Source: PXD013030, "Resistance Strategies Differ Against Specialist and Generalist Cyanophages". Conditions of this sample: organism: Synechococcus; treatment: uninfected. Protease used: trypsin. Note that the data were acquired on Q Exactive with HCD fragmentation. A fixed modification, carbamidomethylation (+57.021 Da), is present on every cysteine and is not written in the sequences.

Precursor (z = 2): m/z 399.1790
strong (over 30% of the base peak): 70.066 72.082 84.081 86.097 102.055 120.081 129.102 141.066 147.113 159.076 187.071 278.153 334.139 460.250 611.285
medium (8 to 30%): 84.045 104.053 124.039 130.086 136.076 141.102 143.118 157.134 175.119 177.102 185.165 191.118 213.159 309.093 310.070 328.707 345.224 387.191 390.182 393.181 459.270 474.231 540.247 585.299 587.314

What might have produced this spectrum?
1) GEAFDMK (prob. 0.99)

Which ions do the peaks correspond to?
| m/z | ion |
|---|---|
| 84.05 | imm(E-H2O) |
| 84.08 | imm(K-NH3) |
| 102.06 | imm(E) |
| 104.05 | imm(M) |
| 120.08 | imm(F) |
| 129.10 | y1-H2O |
| 130.09 | y1-NH3 |
| 147.11 | y1 |
| 159.08 | a2 |
| 187.07 | b2 |
| 278.15 | y2 |
| 334.14 | int(AFD) |
| 393.18 | y3 |
| 540.25 | y4 |
| 611.29 | y5 |

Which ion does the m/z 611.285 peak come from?
At m/z 611.285: y5, corresponding to the last 5 residues (AFDMK), charge 1+.

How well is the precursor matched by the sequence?
+1.1 ppm, based on a calculated m/z of 399.1785.

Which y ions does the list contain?
y1, y2, y3, y4 and y5.

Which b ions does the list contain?
b2.